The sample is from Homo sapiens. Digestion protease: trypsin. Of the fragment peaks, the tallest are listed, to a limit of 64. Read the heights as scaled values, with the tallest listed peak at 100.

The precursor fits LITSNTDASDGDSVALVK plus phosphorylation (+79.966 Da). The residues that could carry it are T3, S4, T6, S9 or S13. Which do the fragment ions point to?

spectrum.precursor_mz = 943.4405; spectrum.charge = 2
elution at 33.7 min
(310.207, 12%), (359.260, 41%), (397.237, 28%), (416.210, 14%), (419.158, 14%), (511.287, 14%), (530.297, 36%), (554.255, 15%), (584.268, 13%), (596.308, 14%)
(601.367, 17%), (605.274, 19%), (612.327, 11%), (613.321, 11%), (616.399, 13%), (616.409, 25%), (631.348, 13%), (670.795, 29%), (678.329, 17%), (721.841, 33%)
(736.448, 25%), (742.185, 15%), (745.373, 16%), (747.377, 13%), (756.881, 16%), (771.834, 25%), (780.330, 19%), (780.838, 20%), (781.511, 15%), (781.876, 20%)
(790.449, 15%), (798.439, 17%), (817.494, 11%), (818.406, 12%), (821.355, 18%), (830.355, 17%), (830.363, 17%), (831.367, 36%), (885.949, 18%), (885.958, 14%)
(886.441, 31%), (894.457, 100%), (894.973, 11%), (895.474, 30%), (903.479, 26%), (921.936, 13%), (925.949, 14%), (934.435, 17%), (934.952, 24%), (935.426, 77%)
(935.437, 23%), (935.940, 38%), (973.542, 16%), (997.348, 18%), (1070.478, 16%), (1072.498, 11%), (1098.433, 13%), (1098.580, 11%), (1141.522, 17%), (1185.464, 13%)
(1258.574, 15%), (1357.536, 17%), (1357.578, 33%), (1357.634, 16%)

The modification lies on S9, hence LITSNTDAS[Phospho]DGDSVALVK. Looking at b7 at 745.373, y10 at 1070.478 and y11 at 1141.522, the match is with S9, not with T6. It is S9, and not S13, that fits y6 at 616.399, y9 at 903.479 and b10 at 1098.433. The observation of b7 at 745.373, y11 at 1141.522 and y13 at 1357.578 is consistent with S9 and inconsistent with S4.

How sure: 98%
Peak annotations: 894.457 -> precursor-98^2; 359.260 -> y3; 1357.578 -> y13; 886.441 -> y9-17; 670.795 -> y13-17^2; 397.237 -> b4-18; 903.479 -> y9; 821.355 -> y16-18^2; 1357.536 -> b13; 934.435 -> precursor-18^2; 830.363 -> y16^2; 1141.522 -> y11; 745.373 -> b7; 1070.478 -> y10; 511.287 -> b5-18; 1098.433 -> b10; 616.399 -> y6; 310.207 -> b3-18; 612.327 -> b6-18; 613.321 -> b6-17